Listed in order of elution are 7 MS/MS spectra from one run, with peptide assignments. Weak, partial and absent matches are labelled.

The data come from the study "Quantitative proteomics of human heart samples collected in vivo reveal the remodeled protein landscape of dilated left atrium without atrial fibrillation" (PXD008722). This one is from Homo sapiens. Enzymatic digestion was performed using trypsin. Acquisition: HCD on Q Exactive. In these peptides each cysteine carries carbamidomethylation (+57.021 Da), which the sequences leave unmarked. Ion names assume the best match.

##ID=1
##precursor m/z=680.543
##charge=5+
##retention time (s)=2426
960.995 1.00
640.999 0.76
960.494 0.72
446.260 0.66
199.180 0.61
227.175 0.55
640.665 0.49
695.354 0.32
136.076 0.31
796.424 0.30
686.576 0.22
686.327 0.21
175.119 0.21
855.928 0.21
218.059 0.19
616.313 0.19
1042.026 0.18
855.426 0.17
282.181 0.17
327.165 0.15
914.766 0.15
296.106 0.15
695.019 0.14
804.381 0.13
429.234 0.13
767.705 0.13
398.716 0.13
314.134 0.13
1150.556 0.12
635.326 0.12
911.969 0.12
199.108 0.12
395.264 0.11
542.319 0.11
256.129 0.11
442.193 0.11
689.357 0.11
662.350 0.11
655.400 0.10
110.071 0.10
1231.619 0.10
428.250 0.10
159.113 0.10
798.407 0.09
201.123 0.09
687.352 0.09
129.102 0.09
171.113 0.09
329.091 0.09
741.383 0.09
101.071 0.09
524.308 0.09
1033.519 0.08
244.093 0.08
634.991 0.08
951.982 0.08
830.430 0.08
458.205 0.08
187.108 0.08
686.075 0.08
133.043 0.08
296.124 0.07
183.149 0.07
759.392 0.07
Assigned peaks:
* 175.119 = y(1) +R
* 796.424 = y(6)
* 398.716 = y(6)^2
* 1231.619 = y(9) +FCK
* 616.313 = y(9)^2
* 741.383 = y(11)^2 +HL
* 798.407 = y(12)^2 +N
* 855.426 = y(13)^2 +N
* 911.969 = y(14)^2 +L
* 960.494 = y(15)^2 +P
* 640.665 = y(15)^3
* 1042.026 = y(16)^2 +Y
* 695.019 = y(16)^3
* 1150.556 = y(18)^2 +GC
* 227.175 = b(2) +IL
* 655.400 = b(6)
* 951.982 = y(15)-17^2
* 1033.519 = y(16)-17^2
* 199.180 = a(2)
* 159.113 = internal SV-28
* 171.113 = internal PT-28
* 187.108 = internal SV
* 199.108 = internal PT
* 201.123 = internal LS
* 218.059 = internal GC
* 244.093 = internal DQ
* 296.124 = internal PTD-18
* 314.134 = internal PTD
* 429.234 = internal LSVE
* 442.193 = internal PTDQ
* 101.071 = imm. Q
* 110.071 = imm. H
* 133.043 = imm. C(cam)
* 136.076 = imm. Y
* 640.999 = y(15)^3 M+1
* 695.354 = y(16)^3 M+1
* 855.928 = y(13)^2 M+1
* 960.995 = y(15)^2 M+1
Ranking:
  ILLSVEPTDQGCYPLNNHLFCKPCHVKR isolated at M+3 (confidence 90%)
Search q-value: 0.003

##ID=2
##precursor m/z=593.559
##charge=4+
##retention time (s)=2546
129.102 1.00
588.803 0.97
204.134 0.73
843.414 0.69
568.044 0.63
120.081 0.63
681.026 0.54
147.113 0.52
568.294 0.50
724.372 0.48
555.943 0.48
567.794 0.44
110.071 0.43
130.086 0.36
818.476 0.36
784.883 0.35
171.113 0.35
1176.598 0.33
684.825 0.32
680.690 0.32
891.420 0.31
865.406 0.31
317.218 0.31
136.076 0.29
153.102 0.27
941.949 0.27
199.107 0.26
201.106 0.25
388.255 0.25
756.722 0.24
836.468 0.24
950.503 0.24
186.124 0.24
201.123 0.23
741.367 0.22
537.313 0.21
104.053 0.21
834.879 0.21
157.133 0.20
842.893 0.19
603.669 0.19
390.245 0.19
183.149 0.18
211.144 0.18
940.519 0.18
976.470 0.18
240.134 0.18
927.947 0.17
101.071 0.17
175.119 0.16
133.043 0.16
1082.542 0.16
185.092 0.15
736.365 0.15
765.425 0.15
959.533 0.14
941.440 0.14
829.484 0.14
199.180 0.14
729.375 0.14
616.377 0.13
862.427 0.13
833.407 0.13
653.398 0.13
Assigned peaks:
* 147.113 = y(1) +K
* 204.134 = y(2) +G
* 317.218 = y(3) +L
* 388.255 = y(4) +A
* 836.468 = y(15)^2
* 603.669 = y(16)^3 +H
* 940.519 = y(17)^2 +A
* 680.690 = y(18)^3 +C
* 724.372 = y(19)^3 +M
* 756.722 = y(20)^3 +P
* 567.794 = y(20)^4
* 199.107 = b(2) +TP
* 941.949 = b(16)^2
* 129.102 = y(1)-18
* 130.086 = y(1)-17
* 186.124 = y(2)-18
* 171.113 = a(2)
* 588.803 = parent-17^4
* 101.071 = imm. Q
* 104.053 = imm. M
* 110.071 = imm. H
* 120.081 = imm. F
* 133.043 = imm. C(cam)
* 568.044 = y(20)^4 M+1
* 568.294 = y(20)^4 M+2
* 681.026 = y(18)^3 M+1
Ranking:
  TPMCAHCNQVIRGPFLVALGK isolated at M+2 (confidence 99%)
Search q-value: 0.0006

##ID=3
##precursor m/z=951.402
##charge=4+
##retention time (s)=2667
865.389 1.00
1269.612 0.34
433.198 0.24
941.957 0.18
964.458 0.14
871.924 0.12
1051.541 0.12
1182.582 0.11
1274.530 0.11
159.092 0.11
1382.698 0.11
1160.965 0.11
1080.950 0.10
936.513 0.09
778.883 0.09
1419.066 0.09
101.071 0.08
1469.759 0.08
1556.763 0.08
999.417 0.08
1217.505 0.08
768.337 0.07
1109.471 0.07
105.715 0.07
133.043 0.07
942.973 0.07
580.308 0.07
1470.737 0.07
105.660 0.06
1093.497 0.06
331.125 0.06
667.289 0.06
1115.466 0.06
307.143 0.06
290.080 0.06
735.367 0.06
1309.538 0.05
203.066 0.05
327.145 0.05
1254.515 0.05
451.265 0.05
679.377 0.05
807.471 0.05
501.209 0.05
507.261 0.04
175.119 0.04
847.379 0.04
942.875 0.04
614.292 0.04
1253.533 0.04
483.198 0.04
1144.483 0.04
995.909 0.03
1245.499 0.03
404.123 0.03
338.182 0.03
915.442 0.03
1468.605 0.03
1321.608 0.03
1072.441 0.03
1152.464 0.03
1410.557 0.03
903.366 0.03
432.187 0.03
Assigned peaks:
* 307.143 = y(2) +CK
* 507.261 = y(4) +SL
* 667.289 = y(5) +C
* 768.337 = y(6) +T
* 865.389 = y(7) +P
* 433.198 = y(7)^2
* 964.458 = y(8) +V
* 1093.497 = y(9) +E
* 1253.533 = y(10) +C
* 203.066 = b(2) +SD
* 331.125 = b(3) +Q
* 942.875 = b(15)^2
* 999.417 = b(16)^2 +I
* 1080.950 = b(17)^2 +Y
* 1160.965 = b(18)^2 +C
* 1217.505 = b(19)^2 +L
* 1274.530 = b(20)^2 +N
* 903.366 = b(21)^3 +C
* 1419.066 = b(22)^2 +E
* 1468.605 = b(23)^2 +V
* 847.379 = y(7)-18
* 1072.441 = b(17)-17^2
* 1410.557 = b(22)-17^2
* 290.080 = internal CE
* 404.123 = internal NCE
* 101.071 = imm. Q
* 133.043 = imm. C(cam)
Ranking:
  SDQPMCEEHEEERINIYCLNCEVPTCSLCK isolated at M+2 (confidence 99%)
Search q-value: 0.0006

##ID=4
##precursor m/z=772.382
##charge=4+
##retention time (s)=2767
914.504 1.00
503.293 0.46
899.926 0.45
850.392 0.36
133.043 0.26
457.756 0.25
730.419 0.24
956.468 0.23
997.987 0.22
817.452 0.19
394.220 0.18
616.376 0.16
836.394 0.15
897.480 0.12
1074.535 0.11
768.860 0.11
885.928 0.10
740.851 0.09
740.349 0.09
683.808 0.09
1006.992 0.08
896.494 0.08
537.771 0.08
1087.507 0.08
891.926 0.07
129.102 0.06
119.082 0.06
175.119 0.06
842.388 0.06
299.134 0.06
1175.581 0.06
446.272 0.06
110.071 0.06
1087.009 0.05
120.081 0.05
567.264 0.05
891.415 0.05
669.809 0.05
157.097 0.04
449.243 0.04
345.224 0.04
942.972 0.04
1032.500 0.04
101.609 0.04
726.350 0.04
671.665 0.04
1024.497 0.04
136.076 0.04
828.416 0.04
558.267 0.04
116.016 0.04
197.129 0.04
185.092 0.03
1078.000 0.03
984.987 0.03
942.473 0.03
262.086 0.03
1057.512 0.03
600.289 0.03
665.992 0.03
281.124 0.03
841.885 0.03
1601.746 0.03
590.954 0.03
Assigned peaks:
* 175.119 = y(1) +R
* 345.224 = y(3) +GL
* 446.272 = y(4) +T
* 503.293 = y(5) +G
* 616.376 = y(6) +L
* 730.419 = y(7) +N
* 817.452 = y(8) +S
* 914.504 = y(9) +P
* 457.756 = y(9)^2
* 1074.535 = y(10) +C
* 537.771 = y(10)^2
* 1175.581 = y(11) +T
* 394.220 = b(4)
* 683.808 = b(11)^2
* 740.349 = b(12)^2 +L
* 768.860 = b(13)^2 +G
* 850.392 = b(14)^2 +Y
* 567.264 = b(14)^3
* 899.926 = b(15)^2 +V
* 600.289 = b(15)^3
* 956.468 = b(16)^2 +L
* 1006.992 = b(17)^2 +T
* 671.665 = b(17)^3
* 1087.009 = b(18)^2 +C
* 896.494 = y(9)-18
* 897.480 = y(9)-17
* 449.243 = y(9)-17^2
* 1057.512 = y(10)-17
* 120.081 = b(3)-18^2
* 841.885 = b(14)-17^2
* 891.415 = b(15)-17^2
* 997.987 = b(17)-18^2
* 1078.000 = b(18)-18^2
* 157.097 = internal PS-28
* 185.092 = internal PS
* 262.086 = internal TC
* 281.124 = internal PSN-18
* 299.134 = internal PSN
* 110.071 = imm. H
* 133.043 = imm. C(cam)
* 136.076 = imm. Y
* 740.851 = b(12)^2 M+1
* 1087.507 = b(18)^2 M+1
Ranking:
  KAGHPFMW[Dioxidation]NQHLGYVLTCPSNLGTGLR (confidence 75%)
  KAGHPFM[Dioxidation]WNQHLGYVLTCPSNLGTGLR (confidence 10%)
Positional isomers that this scan does not fully resolve.

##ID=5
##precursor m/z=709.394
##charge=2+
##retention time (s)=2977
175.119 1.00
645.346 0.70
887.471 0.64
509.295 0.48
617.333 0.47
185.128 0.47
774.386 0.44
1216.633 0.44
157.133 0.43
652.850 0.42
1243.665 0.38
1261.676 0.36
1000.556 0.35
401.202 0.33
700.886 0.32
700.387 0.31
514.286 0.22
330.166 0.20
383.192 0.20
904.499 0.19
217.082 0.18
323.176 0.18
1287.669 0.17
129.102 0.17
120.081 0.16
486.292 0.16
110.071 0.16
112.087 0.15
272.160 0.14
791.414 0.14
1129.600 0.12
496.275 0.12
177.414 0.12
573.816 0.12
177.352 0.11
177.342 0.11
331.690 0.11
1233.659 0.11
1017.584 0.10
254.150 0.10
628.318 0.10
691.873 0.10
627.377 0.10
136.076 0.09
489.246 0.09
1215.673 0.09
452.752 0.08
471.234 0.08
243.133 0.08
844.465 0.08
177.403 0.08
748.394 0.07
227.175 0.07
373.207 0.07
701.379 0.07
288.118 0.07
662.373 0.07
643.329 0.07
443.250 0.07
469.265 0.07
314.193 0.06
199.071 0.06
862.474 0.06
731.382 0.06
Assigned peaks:
* 175.119 = y(1) +R
* 662.373 = y(4) +W[Dioxidation]IR
* 791.414 = y(5) +E
* 904.499 = y(6) +L
* 452.752 = y(6)^2
* 1017.584 = y(7) +L
* 509.295 = y(7)^2
* 573.816 = y(8)^2 +E
* 1233.659 = y(9) +S
* 617.333 = y(9)^2
* 652.850 = y(10)^2 +A
* 185.128 = b(2) +LA
* 272.160 = b(3) +S
* 401.202 = b(4) +E
* 514.286 = b(5) +L
* 1243.665 = b(10)
* 314.193 = y(2)-17
* 645.346 = y(4)-17
* 774.386 = y(5)-17
* 887.471 = y(6)-17
* 1000.556 = y(7)-17
* 1129.600 = y(8)-17
* 1216.633 = y(9)-17
* 1287.669 = y(10)-17
* 254.150 = b(3)-18
* 383.192 = b(4)-18
* 496.275 = b(5)-18
* 157.133 = a(2)
* 373.207 = a(4)
* 486.292 = a(5)
* 1215.673 = a(10)
* 700.387 = parent-18^2
* 700.886 = parent-17^2
* 199.071 = internal SE-18
* 217.082 = internal SE
* 227.175 = internal LL
* 243.133 = internal EL
* 288.118 = internal ASE
* 330.166 = internal SEL
* 443.250 = internal SELL
* 112.087 = imm. R-17
Ranking:
  LASELLEW[Dioxidation]IRR (confidence 85%)
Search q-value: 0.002

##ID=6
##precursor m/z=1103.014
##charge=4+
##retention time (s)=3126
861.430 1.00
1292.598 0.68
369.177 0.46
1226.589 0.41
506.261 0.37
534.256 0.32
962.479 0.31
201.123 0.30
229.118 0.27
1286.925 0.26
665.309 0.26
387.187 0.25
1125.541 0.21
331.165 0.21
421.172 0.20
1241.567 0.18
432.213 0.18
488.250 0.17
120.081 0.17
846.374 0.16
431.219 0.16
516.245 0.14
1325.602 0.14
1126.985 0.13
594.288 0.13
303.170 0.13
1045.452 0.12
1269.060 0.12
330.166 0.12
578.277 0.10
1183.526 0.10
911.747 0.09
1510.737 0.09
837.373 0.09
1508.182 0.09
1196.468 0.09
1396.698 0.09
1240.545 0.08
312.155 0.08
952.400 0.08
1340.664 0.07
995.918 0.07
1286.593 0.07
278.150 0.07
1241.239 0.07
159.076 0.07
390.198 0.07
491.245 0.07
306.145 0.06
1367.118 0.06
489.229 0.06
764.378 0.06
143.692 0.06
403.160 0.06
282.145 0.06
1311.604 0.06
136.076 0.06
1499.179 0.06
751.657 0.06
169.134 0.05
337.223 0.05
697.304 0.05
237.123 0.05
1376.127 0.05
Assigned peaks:
* 390.198 = y(3) +NEK
* 491.245 = y(4) +T
* 578.277 = y(5) +S
* 665.309 = y(6) +S
* 764.378 = y(7) +V
* 861.430 = y(8) +P
* 431.219 = y(8)^2
* 962.479 = y(9) +T
* 1125.541 = y(10) +Y
* 1226.589 = y(11) +T
* 1396.698 = y(13) +GI
* 1510.737 = y(14) +N
* 1340.664 = y(23)^2
* 229.118 = b(2) +DL
* 330.166 = b(3) +T
* 387.187 = b(4) +G
* 534.256 = b(5) +F
* 237.123 = y(4)-18^2
* 312.155 = b(3)-18
* 369.177 = b(4)-18
* 516.245 = b(5)-18
* 201.123 = a(2)
* 506.261 = a(5)
* 159.076 = internal TG
* 306.145 = internal TGF
* 594.288 = internal PGPLND
* 120.081 = imm. F
* 136.076 = imm. Y
Ranking:
  DLTGFPGPLNDQDNEDCINRHNVYINGITYTPVSSTNEK isolated at M+1 (confidence 30%)
  DLTGFPGPLNDQDN[Deamidated]EDCINRHNVYINGITYTPVSSTNEK (confidence 15%)
  DLTGFPGPLN[Deamidated]DQDNEDCINRHNVYINGITYTPVSSTNEK (confidence 15%)
  DLTGFPGPLNDQ[Deamidated]DNEDCINRHNVYINGITYTPVSSTNEK (confidence 10%)

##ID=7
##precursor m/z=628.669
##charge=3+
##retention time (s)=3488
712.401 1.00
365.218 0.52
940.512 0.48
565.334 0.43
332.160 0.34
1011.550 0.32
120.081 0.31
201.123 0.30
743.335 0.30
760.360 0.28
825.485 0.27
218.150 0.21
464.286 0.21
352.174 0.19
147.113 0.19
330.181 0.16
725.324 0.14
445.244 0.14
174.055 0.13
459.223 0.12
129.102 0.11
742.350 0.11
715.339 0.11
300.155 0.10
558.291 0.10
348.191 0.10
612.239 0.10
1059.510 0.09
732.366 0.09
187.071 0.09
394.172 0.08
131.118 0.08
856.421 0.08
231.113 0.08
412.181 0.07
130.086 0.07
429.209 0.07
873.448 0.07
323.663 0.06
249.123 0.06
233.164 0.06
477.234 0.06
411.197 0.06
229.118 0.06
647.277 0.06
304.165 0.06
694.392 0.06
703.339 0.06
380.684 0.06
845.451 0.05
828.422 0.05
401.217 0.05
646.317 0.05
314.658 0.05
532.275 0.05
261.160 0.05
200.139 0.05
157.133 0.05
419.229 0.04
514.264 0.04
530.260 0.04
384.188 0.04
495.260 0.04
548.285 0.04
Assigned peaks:
* 147.113 = y(1) +K
* 218.150 = y(2) +A
* 365.218 = y(3) +F
* 464.286 = y(4) +V
* 565.334 = y(5) +T
* 712.401 = y(6) +F
* 825.485 = y(7) +I
* 940.512 = y(8) +D
* 1011.550 = y(9) +A
* 332.160 = b(2) +LW[Dioxidation]
* 445.244 = b(3) +I
* 532.275 = b(4) +S
* 646.317 = b(5) +N
* 703.339 = b(6) +G
* 760.360 = b(7) +G
* 873.448 = b(8) +L
* 1059.510 = b(10) +AD
* 129.102 = y(1)-18
* 130.086 = y(1)-17
* 200.139 = y(2)-18
* 201.123 = y(2)-17
* 348.191 = y(3)-17
* 694.392 = y(6)-18
* 514.264 = b(4)-18
* 742.350 = b(7)-18
* 743.335 = b(7)-17
* 856.421 = b(8)-17
* 304.165 = a(2)
* 732.366 = a(7)
* 845.451 = a(8)
* 187.071 = internal AD
* 229.118 = internal DI
* 231.113 = internal FT-18
* 233.164 = internal IF-28
* 249.123 = internal FT
* 261.160 = internal IF
* 300.155 = internal LAD
* 419.229 = internal TVFA
* 477.234 = internal DIFT
* 495.260 = internal FTVF
* 120.081 = imm. F
Ranking:
  LW[Dioxidation]ISNGGLADIFTVFAK (confidence 90%)
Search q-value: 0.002